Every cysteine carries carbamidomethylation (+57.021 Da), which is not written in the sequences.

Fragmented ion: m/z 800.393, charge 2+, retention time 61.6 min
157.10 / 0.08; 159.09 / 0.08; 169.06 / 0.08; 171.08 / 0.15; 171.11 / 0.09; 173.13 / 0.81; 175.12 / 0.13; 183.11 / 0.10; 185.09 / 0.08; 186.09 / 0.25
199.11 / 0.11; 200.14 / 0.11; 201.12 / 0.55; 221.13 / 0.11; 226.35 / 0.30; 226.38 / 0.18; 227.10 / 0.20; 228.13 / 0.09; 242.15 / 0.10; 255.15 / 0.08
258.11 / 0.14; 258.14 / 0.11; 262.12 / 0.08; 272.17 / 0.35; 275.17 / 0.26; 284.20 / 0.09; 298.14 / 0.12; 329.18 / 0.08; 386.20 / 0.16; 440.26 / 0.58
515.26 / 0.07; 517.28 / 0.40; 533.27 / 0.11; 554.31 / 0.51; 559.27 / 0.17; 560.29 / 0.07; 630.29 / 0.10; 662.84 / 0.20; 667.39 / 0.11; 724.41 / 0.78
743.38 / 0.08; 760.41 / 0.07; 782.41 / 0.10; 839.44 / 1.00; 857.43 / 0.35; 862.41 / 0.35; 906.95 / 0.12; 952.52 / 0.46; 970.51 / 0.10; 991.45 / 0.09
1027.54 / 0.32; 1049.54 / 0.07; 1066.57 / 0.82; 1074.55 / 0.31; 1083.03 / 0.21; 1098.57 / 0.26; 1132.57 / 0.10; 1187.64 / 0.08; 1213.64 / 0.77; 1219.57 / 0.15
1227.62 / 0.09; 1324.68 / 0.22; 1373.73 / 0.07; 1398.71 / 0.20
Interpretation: STSPEAGLGPWPSWK - secure
Formula: C74H106N18O22
Calculated monoisotopic mass: 1598.7729 Da
Share of listed intensity explained: 17%
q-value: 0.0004
From protein: Ubiquitin carboxyl-terminal hydrolase 43 (USP43, Q70EL4)
Residues: 623-637
Protein's organism: Homo sapiens
Observed mass: 1598.771 Da
Annotation: 517.28 = y(4); 857.43 = y(7); 970.51 = y(8); 1027.54 = y(9); 1098.57 = y(10); 1227.62 = y(11); 1324.68 = y(12); 662.84 = y(12)²⁺; 782.41 = y(6)-H2O; 171.08 = b(2)-H2O; 258.11 = b(3)-H2O; 159.09 = immonium W

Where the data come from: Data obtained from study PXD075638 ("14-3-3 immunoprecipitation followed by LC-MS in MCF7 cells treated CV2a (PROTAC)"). The sample is from Homo sapiens. Recorded for this sample: strain: MCF7; material: cells; extract: pan-14-3-3 immunoprecipitation. Proteolytic enzyme: trypsin. The fragmentation method was HCD, and the measurements were made on Orbitrap Exploris 480.